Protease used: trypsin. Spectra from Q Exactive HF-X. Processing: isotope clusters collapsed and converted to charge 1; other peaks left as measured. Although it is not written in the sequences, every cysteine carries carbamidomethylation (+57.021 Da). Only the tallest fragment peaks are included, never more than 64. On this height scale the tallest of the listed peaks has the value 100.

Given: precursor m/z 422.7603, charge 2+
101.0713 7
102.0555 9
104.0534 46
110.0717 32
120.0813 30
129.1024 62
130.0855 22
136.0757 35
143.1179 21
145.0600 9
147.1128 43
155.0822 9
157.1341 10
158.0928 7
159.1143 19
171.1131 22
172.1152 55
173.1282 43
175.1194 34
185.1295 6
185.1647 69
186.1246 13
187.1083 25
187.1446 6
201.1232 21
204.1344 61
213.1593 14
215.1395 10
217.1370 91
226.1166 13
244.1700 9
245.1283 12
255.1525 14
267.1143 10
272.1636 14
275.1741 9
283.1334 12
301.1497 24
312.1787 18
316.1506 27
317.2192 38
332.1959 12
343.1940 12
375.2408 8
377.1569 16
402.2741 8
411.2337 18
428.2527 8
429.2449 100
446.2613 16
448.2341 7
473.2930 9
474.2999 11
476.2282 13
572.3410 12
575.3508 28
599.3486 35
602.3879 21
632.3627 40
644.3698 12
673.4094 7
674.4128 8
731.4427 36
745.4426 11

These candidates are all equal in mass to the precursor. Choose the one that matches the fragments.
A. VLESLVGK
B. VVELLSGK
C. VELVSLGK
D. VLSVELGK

D: VLSVELGK.

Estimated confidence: 0.99
What each peak is:
147.1128 → y1
204.1344 → y2
317.2192 → y3
446.2613 → y4
632.3627 → y6
745.4426 → y7
213.1593 → b2
129.1024 → y1-H2O
130.0855 → y1-NH3
186.1246 → y2-H2O
187.1083 → y2-NH3
428.2527 → y4-H2O
185.1647 → a2
316.1506 → SVE internal
102.0555 → E immonium